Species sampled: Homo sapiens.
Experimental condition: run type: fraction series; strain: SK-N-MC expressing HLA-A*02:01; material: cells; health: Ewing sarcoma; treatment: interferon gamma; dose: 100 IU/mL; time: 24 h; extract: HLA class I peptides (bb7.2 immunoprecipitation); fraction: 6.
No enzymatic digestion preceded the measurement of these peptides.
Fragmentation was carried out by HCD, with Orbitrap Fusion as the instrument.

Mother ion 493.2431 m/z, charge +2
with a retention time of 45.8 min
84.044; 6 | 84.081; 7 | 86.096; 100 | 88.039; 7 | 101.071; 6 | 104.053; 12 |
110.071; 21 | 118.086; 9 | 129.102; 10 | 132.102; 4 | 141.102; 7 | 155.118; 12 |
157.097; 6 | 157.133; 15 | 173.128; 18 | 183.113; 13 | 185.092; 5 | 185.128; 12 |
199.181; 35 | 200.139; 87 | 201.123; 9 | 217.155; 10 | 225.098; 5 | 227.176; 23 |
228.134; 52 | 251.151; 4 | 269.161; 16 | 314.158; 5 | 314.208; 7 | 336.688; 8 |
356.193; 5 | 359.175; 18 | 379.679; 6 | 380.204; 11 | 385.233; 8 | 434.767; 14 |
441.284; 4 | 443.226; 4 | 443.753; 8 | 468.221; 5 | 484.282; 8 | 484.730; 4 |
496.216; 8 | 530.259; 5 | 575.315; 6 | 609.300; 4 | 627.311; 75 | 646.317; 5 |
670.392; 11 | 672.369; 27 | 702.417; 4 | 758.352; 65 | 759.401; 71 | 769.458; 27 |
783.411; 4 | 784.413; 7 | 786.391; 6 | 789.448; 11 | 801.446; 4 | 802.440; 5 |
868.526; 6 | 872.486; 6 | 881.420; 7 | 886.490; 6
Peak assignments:
- L/I immonium, 86.096
- M immonium, 104.053
- H immonium, 110.071
- y1+, 132.102
- int. PS-CO, 157.097
- int. PS, 185.092
- a2+, 200.139
- int. SH, 225.098
- b2+, 228.134
- y2-H2O+, 251.151
- y2+, 269.161
- y6++, 314.158
- y3+, 356.193
- b3+, 359.175
- y7++, 379.679
- y4+, 443.226
- prec-NH3++, 484.730
- int. PSSSH, 496.216
- y5+, 530.259
- y6-H2O+, 609.300
- y6+, 627.311
- y7+, 758.352
Sequence: NIMPSSSHL [firm, 99%]
Mods: none; Calculated mass: 984.4699 Da; Precursor error: +1.8 ppm; Bonds covered: 7 of 8; From protein: 5'-3' exoribonuclease 1 (XRN1, Q8IZH2); Organism: Homo sapiens; Neutral mass: 984.472 Da